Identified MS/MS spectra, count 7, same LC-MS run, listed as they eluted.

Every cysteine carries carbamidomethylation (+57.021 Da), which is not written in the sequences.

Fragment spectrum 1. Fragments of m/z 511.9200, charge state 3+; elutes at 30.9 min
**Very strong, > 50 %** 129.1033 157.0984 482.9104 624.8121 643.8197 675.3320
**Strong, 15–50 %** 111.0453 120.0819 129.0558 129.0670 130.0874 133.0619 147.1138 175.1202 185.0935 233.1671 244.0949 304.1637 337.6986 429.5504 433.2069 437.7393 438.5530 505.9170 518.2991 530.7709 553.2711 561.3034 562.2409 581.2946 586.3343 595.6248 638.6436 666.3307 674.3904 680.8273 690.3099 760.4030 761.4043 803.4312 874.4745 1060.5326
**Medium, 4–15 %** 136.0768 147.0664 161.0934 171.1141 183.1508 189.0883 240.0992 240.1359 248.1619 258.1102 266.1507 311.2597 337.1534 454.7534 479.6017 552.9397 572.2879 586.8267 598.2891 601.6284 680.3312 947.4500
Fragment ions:
* 175.1202 = y1
* 304.1637 = y2
* 433.2069 = y3
* 561.3034 = y4
* 674.3904 = y5
* 337.6986 = y5^2+
* 803.4312 = y6
* 874.4745 = y7
* 437.7393 = y7^2+
* 1060.5326 = y9
* 530.7709 = y9^2+
* 581.2946 = y10^2+
* 624.8121 = y11^2+
* 675.3320 = y12^2+
* 482.9104 = y13^3+
* 185.0935 = b2
* 572.2879 = y10-H2O^2+
* 666.3307 = y12-H2O^2+
* 157.0984 = a2
* 505.9170 = prec-H2O^3+
* 161.0934 = int. TS-CO
* 189.0883 = int. TS
* 240.0992 = int. GEA-H2O
* 258.1102 = int. GEA
Candidate: SPTSTGEAELKEER (confident)
Molecular formula: C62H104N18O27 | Bonds covered: 12 of 13

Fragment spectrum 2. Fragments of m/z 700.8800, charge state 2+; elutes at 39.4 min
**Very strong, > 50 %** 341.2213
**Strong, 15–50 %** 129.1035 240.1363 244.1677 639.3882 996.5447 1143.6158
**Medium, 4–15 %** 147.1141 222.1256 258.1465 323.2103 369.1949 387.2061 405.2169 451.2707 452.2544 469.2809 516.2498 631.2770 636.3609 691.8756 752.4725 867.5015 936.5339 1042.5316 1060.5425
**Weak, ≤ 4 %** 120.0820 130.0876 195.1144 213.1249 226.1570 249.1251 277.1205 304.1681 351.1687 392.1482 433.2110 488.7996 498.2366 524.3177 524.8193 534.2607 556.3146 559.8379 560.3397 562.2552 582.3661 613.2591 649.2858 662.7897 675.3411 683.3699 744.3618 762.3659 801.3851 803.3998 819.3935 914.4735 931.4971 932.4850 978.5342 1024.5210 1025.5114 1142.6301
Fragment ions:
* 147.1141 = y1
* 244.1677 = y2
* 341.2213 = y3
* 469.2809 = y4
* 582.3661 = y5
* 639.3882 = y6
* 752.4725 = y7
* 867.5015 = y8
* 996.5447 = y9
* 1143.6158 = y10
* 636.3609 = y11^2+
* 258.1465 = b2
* 405.2169 = b3
* 534.2607 = b4
* 649.2858 = b5
* 819.3935 = b7
* 932.4850 = b8
* 1060.5425 = b9
* 129.1035 = y1-H2O
* 130.0876 = y1-NH3
* 226.1570 = y2-H2O
* 323.2103 = y3-H2O
* 451.2707 = y4-H2O
* 452.2544 = y4-NH3
* 978.5342 = y9-H2O
* 240.1363 = b2-H2O
* 387.2061 = b3-H2O
* 516.2498 = b4-H2O
* 631.2770 = b5-H2O
* 744.3618 = b6-H2O
* 801.3851 = b7-H2O
* 914.4735 = b8-H2O
* 1042.5316 = b9-H2O
* 691.8756 = prec-H2O^2+
* 195.1144 = int. PP
* 249.1251 = int. FE-CO
* 277.1205 = int. FE
* 392.1482 = int. FEN(+0.98)
* 120.0820 = immonium F
Candidate: EKFEN(+0.98)LGIQPPK (confident)
Molecular formula: C64H101N15O20 | Bonds covered: 11 of 11

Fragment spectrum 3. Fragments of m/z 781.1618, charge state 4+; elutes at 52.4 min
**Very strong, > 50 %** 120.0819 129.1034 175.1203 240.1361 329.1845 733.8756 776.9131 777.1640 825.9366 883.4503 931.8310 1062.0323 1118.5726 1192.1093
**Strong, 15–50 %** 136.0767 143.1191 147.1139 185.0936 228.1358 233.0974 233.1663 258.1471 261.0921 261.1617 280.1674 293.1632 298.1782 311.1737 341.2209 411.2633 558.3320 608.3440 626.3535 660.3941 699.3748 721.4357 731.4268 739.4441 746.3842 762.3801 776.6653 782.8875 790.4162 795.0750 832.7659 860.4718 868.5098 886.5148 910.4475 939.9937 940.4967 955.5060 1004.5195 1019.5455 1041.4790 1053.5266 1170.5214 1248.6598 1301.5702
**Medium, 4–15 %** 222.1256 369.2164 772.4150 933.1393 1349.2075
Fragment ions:
* 175.1203 = y1
* 762.3801 = y7
* 733.8756 = y13^2+
* 790.4162 = y14^2+
* 825.9366 = y15^2+
* 883.4503 = y16^2+
* 939.9937 = y17^2+
* 1004.5195 = y18^2+
* 1062.0323 = y19^2+
* 1118.5726 = y20^2+
* 1192.1093 = y21^2+
* 795.0750 = y21^3+
* 1248.6598 = y22^2+
* 832.7659 = y22^3+
* 931.8310 = y25^3+
* 955.5060 = y26^3+
* 258.1471 = b2
* 329.1845 = b3
* 626.3535 = b6
* 739.4441 = b7
* 886.5148 = b8
* 1053.5266 = y19-NH3^2+
* 240.1361 = b2-H2O
* 311.1737 = b3-H2O
* 608.3440 = b6-H2O
* 721.4357 = b7-H2O
* 868.5098 = b8-H2O
* 776.6653 = prec-H2O^4+
* 776.9131 = prec-NH3^4+
* 185.0936 = int. PS
* 233.1663 = int. IF-CO
* 261.1617 = int. IF
* 280.1674 = int. PSI-H2O
* 298.1782 = int. PSI
* 369.2164 = int. APSI
* 411.2633 = int. PSII
* 558.3320 = int. PSIIF
* 120.0819 = immonium F
* 777.1640 = prec-NH3^4+ isotope
* 940.4967 = y17^2+ isotope
Candidate: EKAPSIIFIDELDAIGTKRFDSEKAGDR (confident)
Molecular formula: C137H221N37O46 | Bonds covered: 14 of 27

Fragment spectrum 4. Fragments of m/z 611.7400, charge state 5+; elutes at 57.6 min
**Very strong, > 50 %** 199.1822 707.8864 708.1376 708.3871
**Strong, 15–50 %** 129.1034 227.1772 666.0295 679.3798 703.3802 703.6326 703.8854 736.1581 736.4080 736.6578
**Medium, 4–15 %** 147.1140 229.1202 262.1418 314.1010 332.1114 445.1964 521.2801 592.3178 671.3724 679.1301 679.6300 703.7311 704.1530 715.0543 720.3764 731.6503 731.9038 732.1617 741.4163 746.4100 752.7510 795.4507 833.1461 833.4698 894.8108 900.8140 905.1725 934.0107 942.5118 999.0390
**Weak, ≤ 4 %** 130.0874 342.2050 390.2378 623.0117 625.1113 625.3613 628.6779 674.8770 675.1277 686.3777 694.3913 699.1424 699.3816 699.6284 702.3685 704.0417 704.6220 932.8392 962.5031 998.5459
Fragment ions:
* 147.1140 = y1
* 262.1418 = y2
* 390.2378 = y3
* 521.2801 = y4
* 592.3178 = y5
* 720.3764 = y6
* 833.4698 = y7
* 962.5031 = y8
* 942.5118 = y16^2+
* 628.6779 = y16^3+
* 715.0543 = y18^3+
* 752.7510 = y19^3+
* 795.4507 = y20^3+
* 833.1461 = y21^3+
* 905.1725 = y23^3+
* 227.1772 = b2
* 342.2050 = b3
* 671.3724 = b6
* 694.3913 = b12^2+
* 741.4163 = b19^3+
* 129.1034 = y1-H2O
* 130.0874 = y1-NH3
* 702.3685 = y6-H2O
* 199.1822 = a2
* 314.1010 = int. DSE-H2O
* 332.1114 = int. DSE
* 445.1964 = int. LDSE
Candidate: LLDSEIKIMKSEVLRVTHELQAMKDK (confident)
Molecular formula: C133H232N36O41S2 | Bonds covered: 16 of 25

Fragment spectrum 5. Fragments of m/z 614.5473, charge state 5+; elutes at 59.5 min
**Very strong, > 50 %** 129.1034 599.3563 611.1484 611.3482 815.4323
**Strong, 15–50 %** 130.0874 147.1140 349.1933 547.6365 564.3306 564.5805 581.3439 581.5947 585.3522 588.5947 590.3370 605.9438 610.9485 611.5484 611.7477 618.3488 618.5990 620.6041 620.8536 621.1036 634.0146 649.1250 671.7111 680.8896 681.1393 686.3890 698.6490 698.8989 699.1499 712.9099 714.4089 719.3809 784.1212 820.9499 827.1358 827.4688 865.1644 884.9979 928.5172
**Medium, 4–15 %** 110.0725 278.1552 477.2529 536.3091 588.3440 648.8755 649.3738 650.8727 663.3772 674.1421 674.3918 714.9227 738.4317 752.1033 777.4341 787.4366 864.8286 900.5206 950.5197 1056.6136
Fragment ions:
* 147.1140 = y1
* 278.1552 = y2
* 349.1933 = y3
* 477.2529 = y4
* 590.3370 = y5
* 719.3809 = y6
* 663.3772 = y11^2+
* 712.9099 = y12^2+
* 777.4341 = y13^2+
* 820.9499 = y14^2+
* 547.6365 = y14^3+
* 884.9979 = y15^2+
* 950.5197 = y16^2+
* 634.0146 = y16^3+
* 671.7111 = y17^3+
* 714.4089 = y18^3+
* 752.1033 = y19^3+
* 599.3563 = b5
* 686.3890 = b6
* 815.4323 = b7
* 928.5172 = b8
* 1056.6136 = b9
* 585.3522 = b10^2+
* 650.8727 = b11^2+
* 714.9227 = b12^2+
* 738.4317 = b19^3+
* 784.1212 = b20^3+
* 827.1358 = b21^3+
* 864.8286 = b22^3+
* 129.1034 = y1-H2O
* 130.0874 = y1-NH3
* 581.3439 = b5-H2O
* 787.4366 = a7
* 900.5206 = a8
* 610.9485 = prec-H2O^5+
* 611.1484 = prec-NH3^5+
* 110.0725 = immonium H
* 611.3482 = prec-NH3^5+ isotope
* 611.5484 = prec-NH3^5+ 2nd isotope
* 611.7477 = prec-NH3^5+ 3rd isotope
* 827.4688 = b21^3+ isotope
* 865.1644 = b22^3+ isotope
Candidate: TRLLDSEIKIMKSEVLRVTHELQAMK (confident)
Molecular formula: C133H234N38O40S2 | Bonds covered: 18 of 25

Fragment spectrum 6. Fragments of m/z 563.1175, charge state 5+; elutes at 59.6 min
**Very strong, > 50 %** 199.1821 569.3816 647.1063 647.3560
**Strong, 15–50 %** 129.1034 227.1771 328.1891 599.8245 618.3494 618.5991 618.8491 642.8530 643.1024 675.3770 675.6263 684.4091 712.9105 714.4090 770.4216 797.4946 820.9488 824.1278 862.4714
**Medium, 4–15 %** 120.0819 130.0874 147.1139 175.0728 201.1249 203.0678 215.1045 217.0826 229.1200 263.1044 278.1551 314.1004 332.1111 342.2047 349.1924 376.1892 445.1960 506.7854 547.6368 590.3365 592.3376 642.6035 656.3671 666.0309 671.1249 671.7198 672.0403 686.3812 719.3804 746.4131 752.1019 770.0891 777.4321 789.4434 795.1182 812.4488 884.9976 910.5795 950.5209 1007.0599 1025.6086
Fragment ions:
* 147.1139 = y1
* 278.1551 = y2
* 349.1924 = y3
* 590.3365 = y5
* 719.3804 = y6
* 712.9105 = y12^2+
* 777.4321 = y13^2+
* 820.9488 = y14^2+
* 547.6368 = y14^3+
* 884.9976 = y15^2+
* 950.5209 = y16^2+
* 1007.0599 = y17^2+
* 714.4090 = y18^3+
* 752.1019 = y19^3+
* 795.1182 = y20^3+
* 824.1278 = y21^3+
* 862.4714 = y22^3+
* 227.1771 = b2
* 342.2047 = b3
* 129.1034 = y1-H2O
* 130.0874 = y1-NH3
* 199.1821 = a2
* 314.1004 = int. DSE-H2O
* 332.1111 = int. DSE
* 445.1960 = int. LDSE
Candidate: LLDSEIKIMKSEVLRVTHELQAMK (confident)
Molecular formula: C123H215N33O37S2 | Bonds covered: 16 of 23

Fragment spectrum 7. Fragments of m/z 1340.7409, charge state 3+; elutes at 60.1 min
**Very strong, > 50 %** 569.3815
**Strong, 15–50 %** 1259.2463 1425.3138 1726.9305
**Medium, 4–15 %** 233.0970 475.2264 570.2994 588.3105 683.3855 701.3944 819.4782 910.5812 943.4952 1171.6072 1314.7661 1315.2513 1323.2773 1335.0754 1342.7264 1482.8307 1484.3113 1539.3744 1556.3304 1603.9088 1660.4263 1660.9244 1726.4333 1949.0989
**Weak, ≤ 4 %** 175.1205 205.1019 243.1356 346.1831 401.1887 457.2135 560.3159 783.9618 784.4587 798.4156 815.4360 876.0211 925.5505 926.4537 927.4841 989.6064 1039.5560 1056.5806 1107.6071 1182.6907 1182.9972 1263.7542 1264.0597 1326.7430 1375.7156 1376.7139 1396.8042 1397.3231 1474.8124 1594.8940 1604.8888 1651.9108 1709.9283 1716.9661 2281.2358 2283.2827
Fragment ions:
* 175.1205 = y1
* 569.3815 = y5
* 910.5812 = y8
* 783.9618 = y14^2+
* 819.4782 = y15^2+
* 876.0211 = y16^2+
* 925.5505 = y17^2+
* 989.6064 = y18^2+
* 1259.2463 = y23^2+
* 1323.2773 = y24^2+
* 1396.8042 = y25^2+
* 1425.3138 = y26^2+
* 1482.8307 = y27^2+
* 1539.3744 = y28^2+
* 1660.4263 = y30^2+
* 1716.9661 = y31^2+
* 233.0970 = b2
* 346.1831 = b3
* 475.2264 = b4
* 588.3105 = b5
* 701.3944 = b6
* 815.4360 = b7
* 943.4952 = b8
* 1056.5806 = b9
* 1171.6072 = b10
* 1375.7156 = b12
* 1726.4333 = b31^2+
* 1263.7542 = y11-NH3
* 1314.7661 = y24-NH3^2+
* 1594.8940 = y29-NH3^2+
* 1651.9108 = y30-NH3^2+
* 457.2135 = b4-H2O
* 570.2994 = b5-H2O
* 683.3855 = b6-H2O
* 798.4156 = b7-NH3
* 1039.5560 = b9-NH3
* 205.1019 = a2
* 560.3159 = a5
* 1335.0754 = prec-NH3^3+
* 243.1356 = int. LE
* 784.4587 = y14^2+ isotope
* 1376.7139 = b12 isotope
* 1660.9244 = y30^2+ isotope
* 1726.9305 = b31^2+ isotope
Candidate: TMLELLNQLDGFQPNTQVKVIAATNRVDILDPALLR (confident)
Molecular formula: C178H299N49O54S | Bonds covered: 20 of 35

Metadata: The sample is from Homo sapiens. The sample was digested using trypsin. The experiment used HCD for fragmentation.